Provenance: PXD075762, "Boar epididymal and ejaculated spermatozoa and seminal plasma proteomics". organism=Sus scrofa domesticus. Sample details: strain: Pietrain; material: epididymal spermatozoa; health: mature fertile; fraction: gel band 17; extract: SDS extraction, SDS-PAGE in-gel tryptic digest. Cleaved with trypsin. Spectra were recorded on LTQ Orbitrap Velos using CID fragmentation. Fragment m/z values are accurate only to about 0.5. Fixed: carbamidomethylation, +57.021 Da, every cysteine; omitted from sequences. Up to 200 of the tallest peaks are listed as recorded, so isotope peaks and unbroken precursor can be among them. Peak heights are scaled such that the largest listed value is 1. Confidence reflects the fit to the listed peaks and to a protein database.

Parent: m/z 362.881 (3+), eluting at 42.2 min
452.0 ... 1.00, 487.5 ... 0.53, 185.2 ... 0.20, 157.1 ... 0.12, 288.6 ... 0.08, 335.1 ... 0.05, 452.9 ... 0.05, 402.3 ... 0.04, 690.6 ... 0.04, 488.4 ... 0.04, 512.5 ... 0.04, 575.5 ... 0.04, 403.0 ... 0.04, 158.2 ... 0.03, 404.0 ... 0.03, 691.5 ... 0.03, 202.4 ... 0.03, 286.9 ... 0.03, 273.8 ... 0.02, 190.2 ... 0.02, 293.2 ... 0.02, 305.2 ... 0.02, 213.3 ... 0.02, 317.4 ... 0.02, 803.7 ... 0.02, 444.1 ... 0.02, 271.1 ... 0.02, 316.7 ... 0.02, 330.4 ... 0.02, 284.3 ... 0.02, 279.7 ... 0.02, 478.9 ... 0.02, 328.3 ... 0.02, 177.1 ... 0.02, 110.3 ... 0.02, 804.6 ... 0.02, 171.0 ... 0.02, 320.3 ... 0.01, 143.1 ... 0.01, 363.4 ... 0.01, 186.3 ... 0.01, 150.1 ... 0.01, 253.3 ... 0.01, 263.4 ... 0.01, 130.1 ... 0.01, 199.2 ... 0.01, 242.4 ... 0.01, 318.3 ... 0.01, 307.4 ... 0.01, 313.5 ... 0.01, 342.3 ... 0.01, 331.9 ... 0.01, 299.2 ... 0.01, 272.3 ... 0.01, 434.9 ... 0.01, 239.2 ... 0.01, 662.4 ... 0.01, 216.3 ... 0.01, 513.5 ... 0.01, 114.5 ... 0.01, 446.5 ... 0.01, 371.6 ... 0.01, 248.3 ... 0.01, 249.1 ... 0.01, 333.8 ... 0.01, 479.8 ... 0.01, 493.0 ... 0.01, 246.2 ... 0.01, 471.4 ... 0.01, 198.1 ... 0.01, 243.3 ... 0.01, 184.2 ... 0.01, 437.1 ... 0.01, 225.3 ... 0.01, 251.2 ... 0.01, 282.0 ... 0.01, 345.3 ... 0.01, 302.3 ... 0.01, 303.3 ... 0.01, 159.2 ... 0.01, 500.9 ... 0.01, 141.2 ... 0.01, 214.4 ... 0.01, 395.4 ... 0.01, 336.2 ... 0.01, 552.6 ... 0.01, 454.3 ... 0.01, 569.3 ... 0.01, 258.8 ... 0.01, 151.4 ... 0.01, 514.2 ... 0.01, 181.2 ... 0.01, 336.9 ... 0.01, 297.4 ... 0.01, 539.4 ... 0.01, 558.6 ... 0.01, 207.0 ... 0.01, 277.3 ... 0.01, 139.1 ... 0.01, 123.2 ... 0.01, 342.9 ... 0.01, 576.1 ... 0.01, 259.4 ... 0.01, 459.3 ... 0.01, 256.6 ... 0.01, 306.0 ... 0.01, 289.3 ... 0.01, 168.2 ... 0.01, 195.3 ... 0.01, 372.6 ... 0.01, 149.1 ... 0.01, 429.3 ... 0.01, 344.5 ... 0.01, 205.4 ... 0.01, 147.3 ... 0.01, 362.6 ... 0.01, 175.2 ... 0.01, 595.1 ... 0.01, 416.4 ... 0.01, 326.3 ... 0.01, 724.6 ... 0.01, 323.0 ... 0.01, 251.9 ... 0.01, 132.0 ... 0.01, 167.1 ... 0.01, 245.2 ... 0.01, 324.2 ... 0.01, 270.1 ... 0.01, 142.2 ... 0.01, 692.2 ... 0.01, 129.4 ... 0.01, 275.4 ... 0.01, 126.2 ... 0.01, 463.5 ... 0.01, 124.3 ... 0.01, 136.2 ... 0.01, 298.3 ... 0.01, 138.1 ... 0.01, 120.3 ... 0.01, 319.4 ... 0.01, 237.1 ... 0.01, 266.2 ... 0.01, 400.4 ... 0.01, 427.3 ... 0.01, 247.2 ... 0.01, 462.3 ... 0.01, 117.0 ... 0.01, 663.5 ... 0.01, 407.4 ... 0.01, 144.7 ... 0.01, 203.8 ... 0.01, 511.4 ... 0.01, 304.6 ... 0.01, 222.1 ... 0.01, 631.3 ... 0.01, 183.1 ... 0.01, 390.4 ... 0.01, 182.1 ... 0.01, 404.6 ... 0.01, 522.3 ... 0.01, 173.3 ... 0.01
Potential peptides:
  LAVLDWNKK | 0.99
PTMs: none; Calculated mass: 1085.6233 Da; Residues the ladder does not order: W6-K9
Peak labels: y(4) = 575.5, y(4)(2+) = 288.6, y(5) = 690.6, y(6) = 803.7, y(6)(2+) = 402.3, y(7)(2+) = 452.0, y(8)(2+) = 487.5, b(2) = 185.2, b(5) = 512.5, b(4)-H2O(2+) = 190.2, a(2) = 157.1, b(5) 13C = 513.5